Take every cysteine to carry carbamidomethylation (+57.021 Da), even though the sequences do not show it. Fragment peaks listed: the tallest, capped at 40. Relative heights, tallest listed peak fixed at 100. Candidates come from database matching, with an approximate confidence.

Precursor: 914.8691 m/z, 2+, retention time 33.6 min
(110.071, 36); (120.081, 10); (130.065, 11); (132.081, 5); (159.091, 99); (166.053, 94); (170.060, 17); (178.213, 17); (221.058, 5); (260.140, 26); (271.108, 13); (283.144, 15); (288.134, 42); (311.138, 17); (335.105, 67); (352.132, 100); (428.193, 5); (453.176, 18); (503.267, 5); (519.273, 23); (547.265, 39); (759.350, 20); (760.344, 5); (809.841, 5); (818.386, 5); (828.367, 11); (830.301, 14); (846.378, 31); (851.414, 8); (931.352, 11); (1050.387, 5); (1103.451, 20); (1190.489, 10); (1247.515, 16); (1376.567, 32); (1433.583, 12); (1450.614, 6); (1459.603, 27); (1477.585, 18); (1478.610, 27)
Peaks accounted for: 166.053 (y1 +M[Oxidation]) | 352.132 (y2 +W) | 453.176 (y3 +T) | 311.138 (b2 +FY) | 547.265 (b4 +VH) | 759.350 (b6 +PD) | 846.378 (b7 +S) | 1103.451 (b9 +PC) | 1190.489 (b10 +S) | 1247.515 (b11 +G) | 1376.567 (b12 +E) | 288.134 (y2-CH4SO) | 828.367 (b7-H2O) | 1459.603 (b13-H2O) | 283.144 (a2) | 519.273 (a4) | 818.386 (a7) | 110.071 (immonium H) | 120.081 (immonium F) | 159.091 (immonium W) | 760.344 (b6 iso1)
Assignment: FYVHPDSPCSGETWM[Oxidation], 0.99
Modified residues: oxidation on M15
Elemental formula: C81H109N19O26S2
Calculated mass: 1827.7233 Da
Error: +0.2 ppm
Intensity explained: 71%
Bond coverage: 10 of 14
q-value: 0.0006
Cleavage: one end was not made by the enzyme
Stretches of unproven order: F1-Y2, V3-H4, P5-D6, P8-C9

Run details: Instrument and fragmentation method: Orbitrap Fusion ETD, HCD. The peptides are synthetic standards.